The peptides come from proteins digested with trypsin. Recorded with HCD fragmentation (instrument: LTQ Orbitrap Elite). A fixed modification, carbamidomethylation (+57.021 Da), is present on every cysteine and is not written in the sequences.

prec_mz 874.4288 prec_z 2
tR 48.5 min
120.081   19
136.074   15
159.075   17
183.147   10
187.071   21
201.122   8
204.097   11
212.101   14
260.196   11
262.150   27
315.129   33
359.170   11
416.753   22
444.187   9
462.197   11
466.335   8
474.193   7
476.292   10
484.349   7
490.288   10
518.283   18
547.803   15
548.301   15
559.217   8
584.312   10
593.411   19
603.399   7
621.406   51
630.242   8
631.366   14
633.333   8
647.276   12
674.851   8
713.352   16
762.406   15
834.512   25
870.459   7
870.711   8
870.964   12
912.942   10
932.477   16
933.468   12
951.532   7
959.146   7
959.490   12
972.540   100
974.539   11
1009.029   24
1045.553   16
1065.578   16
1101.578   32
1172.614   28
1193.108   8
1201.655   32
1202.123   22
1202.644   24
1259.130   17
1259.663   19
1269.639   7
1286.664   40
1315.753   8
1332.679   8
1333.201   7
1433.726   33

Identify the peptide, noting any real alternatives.
1. DAQFNAEPIMIEELK	confident

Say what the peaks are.
120.081 immonium F | 159.075 a2 | 187.071 b2 | 260.196 y2 | 315.129 b3 | 444.187 b4-18 | 462.197 b4 | 518.283 y4 | 559.217 b5-17 | 584.312 internal PIMIE | 631.366 y5 | 647.276 b6 | 713.352 internal PIMIEE | 762.406 y6 | 972.540 y8 | 1101.578 y9 | 1172.614 y10 | 1269.639 y11-17 | 1286.664 y11 | 1433.726 y12

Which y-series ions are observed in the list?
y2, y4, y5, y6, y8, y9, y10, y11 and y12.

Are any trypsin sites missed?
No.

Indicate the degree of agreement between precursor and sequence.
Against the calculated m/z of 874.4322, the error is -3.9 ppm.

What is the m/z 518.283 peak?
That peak, m/z 518.283, is y4: the last 4 residues (EELK), charge 1+.